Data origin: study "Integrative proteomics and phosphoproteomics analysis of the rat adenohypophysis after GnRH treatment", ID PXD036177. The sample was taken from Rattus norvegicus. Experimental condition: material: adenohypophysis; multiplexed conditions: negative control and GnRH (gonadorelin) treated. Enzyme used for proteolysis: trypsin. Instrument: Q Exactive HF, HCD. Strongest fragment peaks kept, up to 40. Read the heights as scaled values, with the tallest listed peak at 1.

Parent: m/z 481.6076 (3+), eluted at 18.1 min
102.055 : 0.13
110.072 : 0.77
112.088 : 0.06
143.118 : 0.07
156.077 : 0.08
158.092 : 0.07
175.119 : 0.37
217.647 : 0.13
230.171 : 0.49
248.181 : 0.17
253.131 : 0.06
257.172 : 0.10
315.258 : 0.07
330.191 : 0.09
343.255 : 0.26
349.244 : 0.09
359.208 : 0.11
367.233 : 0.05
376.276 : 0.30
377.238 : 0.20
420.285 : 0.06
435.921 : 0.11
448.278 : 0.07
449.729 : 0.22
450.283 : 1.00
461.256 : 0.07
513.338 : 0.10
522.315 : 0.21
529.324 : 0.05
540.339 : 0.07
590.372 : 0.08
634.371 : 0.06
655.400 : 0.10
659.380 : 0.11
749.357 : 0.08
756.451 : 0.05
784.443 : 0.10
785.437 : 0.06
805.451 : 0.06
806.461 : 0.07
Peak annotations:
102.055  E immonium
110.072  H immonium
112.088  R-NH3 immonium
156.077  y1
230.171  cleaved tag
253.131  y2
315.258  a1
330.191  y5²⁺
343.255  b1
461.256  b6²⁺
522.315  y4
655.400  b4
659.380  y5
756.451  a5
784.443  b5
Top hit: (+229.16)-IPTNEHLRPH
Match confidence: 0.99
PTMs: a TMT 6/10/11-plex tag on the N-terminus | Formula: C61[13C]4H104N19[15N]O17 | Calculated mass: 1441.7993 Da | Intensity explained: 42% | Backbone bonds with an ion: 6 of 9 | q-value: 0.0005 | Protein: Transformation/transcription domain-associated protein (Trrap, A0ABK0M266) | Protein positions: 100-109 | Species: Rattus norvegicus | Observed mass: 1441.801 Da | Peptide ends: one end was not made by the enzyme | Order not fixed by the main ion series: P2-N4, L7-R8